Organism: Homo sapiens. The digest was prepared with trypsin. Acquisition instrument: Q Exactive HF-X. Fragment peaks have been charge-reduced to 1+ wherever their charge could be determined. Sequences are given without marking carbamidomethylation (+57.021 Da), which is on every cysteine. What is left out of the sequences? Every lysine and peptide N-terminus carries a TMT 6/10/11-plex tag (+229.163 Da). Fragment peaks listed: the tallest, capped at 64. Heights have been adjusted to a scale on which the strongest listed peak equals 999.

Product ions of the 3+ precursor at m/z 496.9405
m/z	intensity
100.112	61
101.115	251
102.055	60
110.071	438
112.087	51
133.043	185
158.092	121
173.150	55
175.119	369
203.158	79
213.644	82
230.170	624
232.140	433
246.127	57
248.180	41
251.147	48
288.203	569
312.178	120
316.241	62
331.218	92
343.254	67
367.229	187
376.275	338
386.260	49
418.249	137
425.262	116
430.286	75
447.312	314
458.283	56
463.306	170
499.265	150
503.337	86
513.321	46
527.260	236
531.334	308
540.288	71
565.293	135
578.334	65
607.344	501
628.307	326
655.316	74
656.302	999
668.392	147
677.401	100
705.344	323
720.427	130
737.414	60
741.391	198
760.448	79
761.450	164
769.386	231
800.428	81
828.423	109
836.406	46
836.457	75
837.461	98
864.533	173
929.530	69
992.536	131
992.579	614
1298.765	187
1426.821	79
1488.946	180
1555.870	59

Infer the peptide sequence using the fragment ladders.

Given a precursor m/z of 496.9405 and a charge of 3+, the neutral mass equals 1487.800 Da.

We read the y series from the C-terminus, starting from water plus a proton (19.018):
y1 376.275: +357.257 = K(+229.16)
y2 447.312: +71.037 = A
y3 607.344: +160.032 = C(+57.02)
y4 720.427: +113.083 = L/I
Spacing between the final y ion and MH+: 768.38 = a gap (residues unknown)

The b-ion series, read from the N-terminus, with a start of 1.007 (one proton):
b1 367.229: +366.222 = H with the terminal +229.16
b2 527.260: +160.031 = C(+57.02)
b3 656.302: +129.042 = E
b4 769.386: +113.084 = L/I

The assignment is HCEIICAK, and calculation gives its mass as 1487.799 Da. The ladders do not distinguish L from I.

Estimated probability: 0.99
Peak annotations:
- Imm-E, 102.055
- Imm-H, 110.071
- Imm-C(cam), 133.043
- whole tag, 230.170
- b1, 367.229
- y1, 376.275
- y2-NH3, 430.286
- y2, 447.312
- a2, 499.265
- b2, 527.260
- y3, 607.344
- a3, 628.307
- b3, 656.302
- y4, 720.427
- a4, 741.391
- b4, 769.386